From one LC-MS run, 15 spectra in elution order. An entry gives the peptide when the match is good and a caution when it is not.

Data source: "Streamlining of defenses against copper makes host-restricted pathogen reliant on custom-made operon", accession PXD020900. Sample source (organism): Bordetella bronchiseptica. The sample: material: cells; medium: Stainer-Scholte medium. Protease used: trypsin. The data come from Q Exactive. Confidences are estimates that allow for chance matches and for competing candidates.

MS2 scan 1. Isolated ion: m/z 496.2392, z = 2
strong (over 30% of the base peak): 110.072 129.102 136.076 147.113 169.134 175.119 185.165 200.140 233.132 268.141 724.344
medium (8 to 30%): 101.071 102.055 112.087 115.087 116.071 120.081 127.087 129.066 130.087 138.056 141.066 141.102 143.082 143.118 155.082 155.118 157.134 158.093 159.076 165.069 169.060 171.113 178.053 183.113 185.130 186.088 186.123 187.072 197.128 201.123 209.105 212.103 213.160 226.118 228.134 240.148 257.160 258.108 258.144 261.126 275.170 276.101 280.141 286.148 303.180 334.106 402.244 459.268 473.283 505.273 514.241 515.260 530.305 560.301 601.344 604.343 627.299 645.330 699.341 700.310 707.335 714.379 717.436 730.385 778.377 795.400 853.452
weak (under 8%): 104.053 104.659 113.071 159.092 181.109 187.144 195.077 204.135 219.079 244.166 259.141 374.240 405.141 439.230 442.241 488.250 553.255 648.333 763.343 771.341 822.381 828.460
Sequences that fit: {"(-17.03)-QRPGMYTR": "90%"}
Peak annotations:
| m/z | ion |
|---|---|
| 101.07 | immonium Q |
| 104.05 | immonium M |
| 112.09 | immonium R-NH3 |
| 136.08 | immonium Y |
| 158.09 | y1-NH3 |
| 175.12 | y1 |
| 240.15 | a2 |
| 259.14 | y2-NH3 |
| 268.14 | b2 |
| 439.23 | y3 |
| 553.26 | b5 |
| 627.30 | y5 |
| 724.34 | y6 |

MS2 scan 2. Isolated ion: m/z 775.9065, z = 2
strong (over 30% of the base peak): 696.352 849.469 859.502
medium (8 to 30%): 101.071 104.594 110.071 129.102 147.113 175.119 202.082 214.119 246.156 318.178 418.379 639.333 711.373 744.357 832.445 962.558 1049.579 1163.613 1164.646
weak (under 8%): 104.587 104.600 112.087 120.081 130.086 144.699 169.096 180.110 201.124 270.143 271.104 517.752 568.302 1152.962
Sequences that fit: {"VNSSNSLPIAANHAR": "99%"}
Peak annotations:
| m/z | ion |
|---|---|
| 110.07 | immonium H |
| 112.09 | immonium R-NH3 |
| 175.12 | y1 |
| 201.12 | internal SL |
| 202.08 | internal NS |
| 214.12 | b2 |
| 246.16 | y2 |
| 568.30 | y5 |
| 639.33 | y6 |
| 832.45 | y8-NH3 |
| 849.47 | y8 |
| 962.56 | y9 |
| 1049.58 | y10 |
| 1163.61 | y11 |

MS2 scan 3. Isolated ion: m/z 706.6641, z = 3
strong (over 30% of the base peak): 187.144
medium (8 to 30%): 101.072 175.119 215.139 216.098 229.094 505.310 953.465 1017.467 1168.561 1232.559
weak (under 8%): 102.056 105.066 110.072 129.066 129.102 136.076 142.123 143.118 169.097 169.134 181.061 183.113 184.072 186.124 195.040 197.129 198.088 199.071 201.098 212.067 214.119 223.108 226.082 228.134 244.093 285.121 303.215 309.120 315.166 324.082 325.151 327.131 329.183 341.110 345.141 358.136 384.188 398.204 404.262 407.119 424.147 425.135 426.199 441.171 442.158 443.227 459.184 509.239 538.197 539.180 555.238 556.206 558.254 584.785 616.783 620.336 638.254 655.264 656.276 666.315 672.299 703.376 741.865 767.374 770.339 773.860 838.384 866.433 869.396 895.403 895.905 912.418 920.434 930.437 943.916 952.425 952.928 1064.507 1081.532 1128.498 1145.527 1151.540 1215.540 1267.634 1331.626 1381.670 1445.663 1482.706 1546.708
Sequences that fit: {"TLNNETNVSQSYM(+15.99)DTTKR": "99%"}
Peak annotations:
| m/z | ion |
|---|---|
| 101.07 | immonium Q |
| 102.06 | immonium E |
| 136.08 | immonium Y |
| 175.12 | y1 |
| 186.12 | internal NV-CO |
| 187.14 | a2 |
| 197.13 | b2-H2O |
| 198.09 | internal TN-H2O |
| 201.10 | internal NN-CO |
| 214.12 | internal NV |
| 215.14 | b2 |
| 216.10 | internal TN |
| 226.08 | internal NE-H2O |
| 228.13 | internal LN |
| 229.09 | internal NN |
| 244.09 | internal NE |
| 303.22 | y2 |
| 315.17 | internal TNV |
| 327.13 | internal NET-H2O |
| 329.18 | b3 |
| 345.14 | internal NET |
| 358.14 | internal NNE |
| 384.19 | y6++ |
| 404.26 | y3 |
| 426.20 | b4-NH3 |
| 443.23 | b4 |
| 459.18 | internal NNET |
| 505.31 | y4 |
| 509.24 | y8++ |
| 555.24 | b5-NH3 |
| 584.79 | y10-CH4SO++ |
| 616.78 | y10++ |
| 620.34 | y5 |
| 666.32 | y11++ |
| 703.38 | y6-CH4SO |
| 741.87 | y13-CH4SO++ |
| 767.37 | y6 |
| 770.34 | b7-NH3 |
| 773.86 | y13++ |
| 838.38 | y14++ |
| 866.43 | y7-CH4SO |
| 869.40 | b8-NH3 |
| 895.40 | y15++ |
| 895.91 | y15++ 13C |
| 912.42 | y7-H2O |
| 920.43 | y16-CH4SO++ |
| 930.44 | y7 |
| 943.92 | y16-NH3++ |
| 952.43 | y16++ |
| 952.93 | y16++ 13C |
| 953.47 | y8-CH4SO |
| 1017.47 | y8 |
| 1081.53 | y9-CH4SO |
| 1128.50 | y9-NH3 |
| 1145.53 | y9 |
| 1168.56 | y10-CH4SO |
| 1215.54 | y10-NH3 |
| 1232.56 | y10 |
| 1267.63 | y11-CH4SO |
| 1331.63 | y11 |
| 1381.67 | y12-CH4SO |
| 1445.66 | y12 |
| 1546.71 | y13 |

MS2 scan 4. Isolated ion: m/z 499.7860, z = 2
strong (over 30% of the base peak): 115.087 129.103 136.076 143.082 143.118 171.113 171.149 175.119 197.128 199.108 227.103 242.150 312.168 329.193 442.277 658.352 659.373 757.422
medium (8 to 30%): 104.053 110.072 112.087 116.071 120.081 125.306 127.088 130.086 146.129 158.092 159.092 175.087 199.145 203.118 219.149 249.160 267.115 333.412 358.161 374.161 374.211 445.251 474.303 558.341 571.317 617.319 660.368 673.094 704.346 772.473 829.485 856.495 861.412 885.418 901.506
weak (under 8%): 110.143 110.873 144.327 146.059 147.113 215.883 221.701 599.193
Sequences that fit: {"AAVVSELPGR": "99%"}
Peak annotations:
| m/z | ion |
|---|---|
| 112.09 | immonium R-NH3 |
| 115.09 | a2 |
| 143.08 | b2 |
| 158.09 | y1-NH3 |
| 175.12 | y1 |
| 242.15 | b3 |
| 312.17 | y3-NH3 |
| 329.19 | y3 |
| 442.28 | y4 |
| 571.32 | y5 |
| 658.35 | y6 |
| 757.42 | y7 |
| 856.50 | y8 |

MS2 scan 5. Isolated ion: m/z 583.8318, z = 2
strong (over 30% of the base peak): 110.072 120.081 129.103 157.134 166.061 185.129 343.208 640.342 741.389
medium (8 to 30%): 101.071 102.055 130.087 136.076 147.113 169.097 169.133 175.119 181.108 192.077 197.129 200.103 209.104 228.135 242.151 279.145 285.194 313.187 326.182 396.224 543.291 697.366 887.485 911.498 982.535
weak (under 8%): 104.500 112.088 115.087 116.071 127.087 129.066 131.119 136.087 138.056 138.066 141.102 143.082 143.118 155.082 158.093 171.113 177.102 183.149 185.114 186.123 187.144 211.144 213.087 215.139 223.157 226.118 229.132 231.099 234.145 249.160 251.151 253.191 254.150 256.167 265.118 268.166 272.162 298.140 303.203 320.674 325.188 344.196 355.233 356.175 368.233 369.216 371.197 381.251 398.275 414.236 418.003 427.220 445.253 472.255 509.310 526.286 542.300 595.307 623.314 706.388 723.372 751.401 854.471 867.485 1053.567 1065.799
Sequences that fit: {"LAAGLTPAEPAR": "99%"}
Peak annotations:
| m/z | ion |
|---|---|
| 102.06 | immonium E |
| 112.09 | immonium R-NH3 |
| 157.13 | a2 |
| 158.09 | y1-NH3 |
| 175.12 | y1 |
| 185.13 | b2 |
| 200.10 | internal AAG |
| 229.13 | y2-NH3 |
| 242.15 | internal AGL |
| 254.15 | internal GLT-H2O |
| 256.17 | b3 |
| 272.16 | internal GLT |
| 285.19 | a4 |
| 298.14 | internal PAE |
| 313.19 | b4 |
| 320.67 | y6++ |
| 326.18 | y3-NH3 |
| 343.21 | y3 |
| 369.22 | internal GLTP |
| 371.20 | y7++ |
| 472.26 | y4 |
| 509.31 | b6-H2O |
| 543.29 | y5 |
| 623.31 | y6-NH3 |
| 640.34 | y6 |
| 723.37 | y7-H2O |
| 741.39 | y7 |
| 854.47 | y8 |
| 911.50 | y9 |
| 982.54 | y10 |
| 1053.57 | y11 |

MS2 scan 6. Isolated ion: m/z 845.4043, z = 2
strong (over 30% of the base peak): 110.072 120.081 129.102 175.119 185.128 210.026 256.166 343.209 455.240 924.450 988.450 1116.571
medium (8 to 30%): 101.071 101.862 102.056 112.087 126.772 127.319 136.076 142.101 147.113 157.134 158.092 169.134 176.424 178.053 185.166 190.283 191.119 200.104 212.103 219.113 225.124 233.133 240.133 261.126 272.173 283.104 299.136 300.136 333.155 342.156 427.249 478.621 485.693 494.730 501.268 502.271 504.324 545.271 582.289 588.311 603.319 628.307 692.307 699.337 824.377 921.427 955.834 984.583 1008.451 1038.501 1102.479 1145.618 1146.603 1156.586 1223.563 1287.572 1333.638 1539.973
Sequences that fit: {"LAAFGQNPQAM(+15.99)SDAPR": "99%"}
Peak annotations:
| m/z | ion |
|---|---|
| 101.07 | immonium Q |
| 112.09 | immonium R-NH3 |
| 120.08 | immonium F |
| 157.13 | a2 |
| 158.09 | y1-NH3 |
| 175.12 | y1 |
| 185.13 | b2 |
| 256.17 | b3 |
| 272.17 | y2 |
| 333.16 | internal FGQ |
| 343.21 | y3 |
| 494.73 | y9++ |
| 545.27 | y5 |
| 588.31 | b6 |
| 628.31 | y6-CH4SO |
| 692.31 | y6 |
| 924.45 | y9-CH4SO |
| 988.45 | y9 |
| 1038.50 | y10-CH4SO |
| 1287.57 | y12 |

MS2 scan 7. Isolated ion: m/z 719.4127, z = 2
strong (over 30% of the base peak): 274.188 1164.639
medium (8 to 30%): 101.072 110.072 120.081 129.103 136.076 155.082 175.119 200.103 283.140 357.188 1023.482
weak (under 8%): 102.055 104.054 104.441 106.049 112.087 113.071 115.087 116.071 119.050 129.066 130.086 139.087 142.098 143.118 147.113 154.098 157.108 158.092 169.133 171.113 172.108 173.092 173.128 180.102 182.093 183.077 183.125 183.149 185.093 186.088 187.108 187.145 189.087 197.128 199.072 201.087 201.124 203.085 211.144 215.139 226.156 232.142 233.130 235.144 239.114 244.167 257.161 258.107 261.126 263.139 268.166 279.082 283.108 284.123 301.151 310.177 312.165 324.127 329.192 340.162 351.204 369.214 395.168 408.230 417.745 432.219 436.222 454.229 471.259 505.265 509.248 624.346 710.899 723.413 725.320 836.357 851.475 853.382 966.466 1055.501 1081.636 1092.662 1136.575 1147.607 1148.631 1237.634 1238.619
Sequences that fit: {"RAEPLGVQVVDVR": "99%"}
Peak annotations:
| m/z | ion |
|---|---|
| 101.07 | immonium Q |
| 102.06 | immonium E |
| 112.09 | immonium R-NH3 |
| 157.11 | y1-H2O |
| 158.09 | y1-NH3 |
| 175.12 | y1 |
| 257.16 | y2-NH3 |
| 268.17 | internal PLG |
| 274.19 | y2 |
| 329.19 | a3 |
| 340.16 | b3-NH3 |
| 357.19 | b3 |
| 471.26 | y4-NH3 |
| 624.35 | b6 |
| 710.90 | p-NH3++ |
| 723.41 | b7 |
| 851.48 | b8 |
| 1081.64 | y10 |
| 1147.61 | b11-NH3 |
| 1164.64 | b11 |

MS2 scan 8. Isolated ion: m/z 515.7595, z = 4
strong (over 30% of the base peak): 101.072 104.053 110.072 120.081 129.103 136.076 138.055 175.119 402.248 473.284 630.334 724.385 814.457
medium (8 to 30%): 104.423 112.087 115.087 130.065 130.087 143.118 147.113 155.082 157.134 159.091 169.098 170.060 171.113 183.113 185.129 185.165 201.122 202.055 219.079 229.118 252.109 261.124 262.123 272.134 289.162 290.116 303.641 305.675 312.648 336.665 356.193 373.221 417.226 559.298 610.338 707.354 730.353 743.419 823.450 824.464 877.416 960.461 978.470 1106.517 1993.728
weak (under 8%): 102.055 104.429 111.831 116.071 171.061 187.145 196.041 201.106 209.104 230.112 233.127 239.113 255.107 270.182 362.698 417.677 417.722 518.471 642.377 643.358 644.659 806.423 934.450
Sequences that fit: {"MPYRPTDFTQVNHAINR": "90%"}
Peak annotations:
| m/z | ion |
|---|---|
| 101.07 | immonium Q |
| 104.05 | immonium M |
| 110.07 | immonium H |
| 112.09 | immonium R-NH3 |
| 120.08 | immonium F |
| 136.08 | immonium Y |
| 157.13 | internal AI-CO |
| 175.12 | y1 |
| 185.13 | internal AI |
| 201.11 | a2 |
| 209.10 | internal HA |
| 230.11 | internal TQ |
| 233.13 | internal PY-CO |
| 252.11 | internal NH |
| 261.12 | internal PY |
| 272.13 | y2-NH3 |
| 289.16 | y2 |
| 305.68 | y5++ |
| 362.70 | y6++ |
| 402.25 | y3 |
| 417.23 | internal PYR |
| 473.28 | y4 |
| 610.34 | y5 |
| 707.35 | y6-NH3 |
| 724.39 | y6 |
| 730.35 | internal PYRPTD |
| 806.42 | y7-NH3 |
| 823.45 | y7 |
| 934.45 | b16-H2O++ |

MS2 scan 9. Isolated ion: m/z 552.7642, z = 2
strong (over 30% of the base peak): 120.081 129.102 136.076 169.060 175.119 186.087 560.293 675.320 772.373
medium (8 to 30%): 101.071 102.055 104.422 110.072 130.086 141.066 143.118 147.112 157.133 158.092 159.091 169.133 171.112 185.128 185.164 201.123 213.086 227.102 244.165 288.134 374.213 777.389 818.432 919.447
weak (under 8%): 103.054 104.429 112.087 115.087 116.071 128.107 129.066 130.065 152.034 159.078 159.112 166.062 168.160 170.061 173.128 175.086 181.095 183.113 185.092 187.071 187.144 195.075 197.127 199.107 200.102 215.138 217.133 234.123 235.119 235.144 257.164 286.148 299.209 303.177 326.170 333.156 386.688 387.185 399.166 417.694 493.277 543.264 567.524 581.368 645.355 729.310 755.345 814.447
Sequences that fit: {"ANFPDWAQR": "99%"}
Peak annotations:
| m/z | ion |
|---|---|
| 101.07 | immonium Q |
| 112.09 | immonium R-NH3 |
| 120.08 | immonium F |
| 158.09 | a2 |
| 159.09 | immonium W |
| 169.06 | b2-NH3 |
| 175.12 | y1 |
| 185.09 | internal PD-CO |
| 186.09 | b2 |
| 200.10 | internal AQ |
| 213.09 | internal PD |
| 286.15 | y2-NH3 |
| 303.18 | y2 |
| 333.16 | b3 |
| 374.21 | y3 |
| 386.69 | y6++ |
| 399.17 | internal PDW |
| 543.26 | y4-NH3 |
| 560.29 | y4 |
| 675.32 | y5 |
| 755.35 | y6-NH3 |
| 772.37 | y6 |
| 919.45 | y7 |

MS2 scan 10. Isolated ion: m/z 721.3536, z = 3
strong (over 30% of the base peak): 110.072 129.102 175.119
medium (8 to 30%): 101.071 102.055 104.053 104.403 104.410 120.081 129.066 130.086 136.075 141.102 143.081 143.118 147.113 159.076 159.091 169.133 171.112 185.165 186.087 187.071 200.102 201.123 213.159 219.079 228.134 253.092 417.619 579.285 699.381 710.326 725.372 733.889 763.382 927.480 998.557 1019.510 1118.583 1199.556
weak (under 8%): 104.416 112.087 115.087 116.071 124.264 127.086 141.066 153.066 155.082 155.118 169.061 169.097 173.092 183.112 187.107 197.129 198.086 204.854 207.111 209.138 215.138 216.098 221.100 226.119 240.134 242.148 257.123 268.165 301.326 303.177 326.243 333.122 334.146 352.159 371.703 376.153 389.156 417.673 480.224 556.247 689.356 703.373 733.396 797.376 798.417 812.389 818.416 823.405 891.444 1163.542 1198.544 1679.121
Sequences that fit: {"HDVQVMIEGPGHVPM(+15.99)QMIK": "55%", "HDVQVMIEGPGHVPMQM(+15.99)IK": "45%"}
The peaks do not settle the modification site.
Peak annotations for the leading candidate:
| m/z | ion |
|---|---|
| 101.07 | immonium Q |
| 102.06 | immonium E |
| 104.05 | immonium M |
| 110.07 | immonium H |
| 129.10 | y1-H2O |
| 130.09 | y1-NH3 |
| 147.11 | y1 |
| 253.09 | b2 |
| 334.15 | b3-H2O |
| 352.16 | b3 |
| 480.22 | b4 |
| 579.29 | b5 |
| 699.38 | y6-CH4SO |
| 710.33 | b6 |
| 763.38 | y6 |
| 823.41 | b7 |
| 1163.54 | b11 |

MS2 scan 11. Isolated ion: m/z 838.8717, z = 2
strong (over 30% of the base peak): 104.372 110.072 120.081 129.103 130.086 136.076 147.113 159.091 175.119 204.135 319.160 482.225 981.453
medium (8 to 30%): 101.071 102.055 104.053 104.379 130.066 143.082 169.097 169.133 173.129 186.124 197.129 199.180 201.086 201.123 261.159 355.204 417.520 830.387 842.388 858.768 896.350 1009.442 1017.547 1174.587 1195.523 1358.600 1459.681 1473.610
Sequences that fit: {"SMSDRDGFIWYDGK": "90%"}
Peak annotations:
| m/z | ion |
|---|---|
| 104.05 | immonium M |
| 120.08 | immonium F |
| 129.10 | y1-H2O |
| 130.09 | y1-NH3 |
| 136.08 | immonium Y |
| 147.11 | y1 |
| 159.09 | immonium W |
| 186.12 | y2-H2O |
| 204.14 | y2 |
| 261.16 | internal FI |
| 319.16 | y3 |
| 482.23 | y4 |
| 896.35 | b8 |
| 981.45 | a9 |
| 1009.44 | b9 |
| 1195.52 | b10 |
| 1473.61 | b12 |

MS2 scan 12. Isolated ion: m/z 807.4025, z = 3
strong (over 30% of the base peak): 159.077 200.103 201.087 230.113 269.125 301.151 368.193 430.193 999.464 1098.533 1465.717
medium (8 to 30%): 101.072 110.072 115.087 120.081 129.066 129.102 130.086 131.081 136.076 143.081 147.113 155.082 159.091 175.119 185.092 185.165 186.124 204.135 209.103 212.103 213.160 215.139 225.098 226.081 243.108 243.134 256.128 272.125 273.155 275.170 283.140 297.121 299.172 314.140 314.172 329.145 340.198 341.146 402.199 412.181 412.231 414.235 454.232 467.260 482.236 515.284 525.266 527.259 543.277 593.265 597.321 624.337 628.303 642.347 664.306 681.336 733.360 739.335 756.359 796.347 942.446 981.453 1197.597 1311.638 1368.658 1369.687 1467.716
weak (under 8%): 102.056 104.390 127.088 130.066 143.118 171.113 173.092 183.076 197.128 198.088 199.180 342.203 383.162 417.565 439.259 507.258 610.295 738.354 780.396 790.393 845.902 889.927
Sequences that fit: {"TGAAELVAQNPGNVVGWQTDHAGK": "99%"}
Peak annotations:
| m/z | ion |
|---|---|
| 101.07 | immonium Q |
| 102.06 | immonium E |
| 110.07 | immonium H |
| 115.09 | internal AA-CO |
| 127.09 | internal PG-CO |
| 129.07 | internal GA |
| 129.10 | y1-H2O |
| 130.09 | y1-NH3 |
| 131.08 | a2 |
| 143.08 | internal AA |
| 143.12 | internal VA-CO |
| 147.11 | y1 |
| 155.08 | internal PG |
| 159.08 | b2 |
| 159.09 | immonium W |
| 171.11 | internal VA |
| 173.09 | internal AE-CO |
| 183.08 | internal AE-H2O |
| 185.17 | internal LV-CO |
| 186.12 | y2-H2O |
| 200.10 | internal AQ |
| 201.09 | internal AE |
| 204.14 | y2 |
| 209.10 | internal HA |
| 212.10 | b3-H2O |
| 213.16 | internal LV |
| 215.14 | internal EL-CO |
| 230.11 | b3 |
| 243.11 | internal QN |
| 243.13 | internal EL |
| 269.13 | internal NPG |
| 272.13 | internal AAE |
| 273.16 | a4 |
| 275.17 | y3 |
| 283.14 | b4-H2O |
| 299.17 | internal VAQ |
| 301.15 | b4 |
| 314.17 | internal AEL |
| 329.15 | internal GAAE |
| 342.20 | internal ELV |
| 368.19 | internal PGNV |
| 402.20 | a5 |
| 412.18 | b5-H2O |
| 412.23 | y4 |
| 430.19 | b5 |
| 467.26 | internal PGNVV |
| 515.28 | a6 |
| 525.27 | b6-H2O |
| 527.26 | y5 |
| 543.28 | b6 |
| 610.30 | y6-H2O |
| 624.34 | b7-H2O |
| 628.30 | y6 |
| 642.35 | b7 |
| 733.36 | y14++ |
| 738.35 | y7-H2O |
| 739.34 | y7-NH3 |
| 756.36 | y7 |
| 790.39 | y15++ |
| 845.90 | y16-NH3++ |
| 889.93 | y17++ |
| 942.45 | y8 |
| 981.45 | y9-H2O |
| 999.46 | y9 |
| 1098.53 | y10 |
| 1197.60 | y11 |
| 1311.64 | y12 |
| 1368.66 | y13 |
| 1465.72 | y14 |

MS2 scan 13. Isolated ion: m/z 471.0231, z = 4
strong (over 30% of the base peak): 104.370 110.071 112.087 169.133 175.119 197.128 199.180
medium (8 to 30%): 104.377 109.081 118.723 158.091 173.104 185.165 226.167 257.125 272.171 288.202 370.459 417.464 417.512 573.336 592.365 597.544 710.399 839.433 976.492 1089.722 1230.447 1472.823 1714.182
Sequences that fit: {"LLPVLGQALHEHGVELR": "90%"}
Peak annotations:
| m/z | ion |
|---|---|
| 110.07 | immonium H |
| 112.09 | immonium R-NH3 |
| 158.09 | y1-NH3 |
| 175.12 | y1 |
| 199.18 | a2 |
| 257.13 | internal GQA |
| 288.20 | y2 |
| 573.34 | y5 |
| 710.40 | y6 |
| 839.43 | y7 |
| 976.49 | y8 |

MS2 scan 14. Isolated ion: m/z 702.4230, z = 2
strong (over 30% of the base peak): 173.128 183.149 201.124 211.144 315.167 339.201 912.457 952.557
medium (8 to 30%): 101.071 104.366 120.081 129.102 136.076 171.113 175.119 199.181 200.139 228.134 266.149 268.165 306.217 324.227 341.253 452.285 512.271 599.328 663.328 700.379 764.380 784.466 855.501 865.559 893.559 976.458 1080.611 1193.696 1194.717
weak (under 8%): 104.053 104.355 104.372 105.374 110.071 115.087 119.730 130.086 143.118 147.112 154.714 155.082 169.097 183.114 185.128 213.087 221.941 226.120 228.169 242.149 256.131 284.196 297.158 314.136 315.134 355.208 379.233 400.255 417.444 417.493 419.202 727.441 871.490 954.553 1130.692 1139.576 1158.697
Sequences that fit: {"LPLQPAGPQTLLR": "99%"}
Peak annotations:
| m/z | ion |
|---|---|
| 101.07 | immonium Q |
| 175.12 | y1 |
| 183.15 | a2 |
| 211.14 | b2 |
| 226.12 | internal PAG |
| 306.22 | b3-H2O |
| 324.23 | b3 |
| 339.20 | internal PLQ |
| 452.29 | b4 |
| 727.44 | y6 |
| 784.47 | y7 |
| 855.50 | y8 |
| 952.56 | y9 |
| 1080.61 | y10 |
| 1193.70 | y11 |

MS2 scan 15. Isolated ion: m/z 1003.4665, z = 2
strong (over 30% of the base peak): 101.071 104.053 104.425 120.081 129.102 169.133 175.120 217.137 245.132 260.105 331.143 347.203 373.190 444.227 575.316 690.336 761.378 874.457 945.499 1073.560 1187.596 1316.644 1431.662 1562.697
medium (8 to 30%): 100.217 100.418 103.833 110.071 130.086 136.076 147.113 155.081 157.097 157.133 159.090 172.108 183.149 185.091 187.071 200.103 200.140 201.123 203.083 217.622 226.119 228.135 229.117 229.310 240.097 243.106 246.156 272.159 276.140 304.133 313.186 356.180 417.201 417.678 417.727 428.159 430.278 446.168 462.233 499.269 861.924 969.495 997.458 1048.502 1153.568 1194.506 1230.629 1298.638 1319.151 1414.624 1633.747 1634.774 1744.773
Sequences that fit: {"LMQAMDENQAIADLDTAR": "99%"}
Peak annotations:
| m/z | ion |
|---|---|
| 101.07 | immonium Q |
| 104.05 | immonium M |
| 172.11 | internal QA-CO |
| 175.12 | y1 |
| 187.07 | internal AD |
| 200.10 | internal QA |
| 201.12 | internal DL-CO |
| 203.08 | internal AM |
| 217.14 | a2 |
| 229.12 | internal DL |
| 243.11 | internal NQ |
| 245.13 | b2 |
| 246.16 | y2 |
| 260.11 | internal MQ |
| 313.19 | internal QAI |
| 331.14 | internal MQA |
| 347.20 | y3 |
| 373.19 | b3 |
| 444.23 | b4 |
| 446.17 | internal QAMD |
| 462.23 | y4 |
| 575.32 | y5 |
| 690.34 | y6 |
| 761.38 | y7 |
| 874.46 | y8 |
| 945.50 | y9 |
| 1073.56 | y10 |
| 1187.60 | y11 |
| 1298.64 | y12-H2O |
| 1316.64 | y12 |
| 1431.66 | y13 |
| 1562.70 | y14 |
| 1633.75 | y15 |
| 1744.77 | y16-NH3 |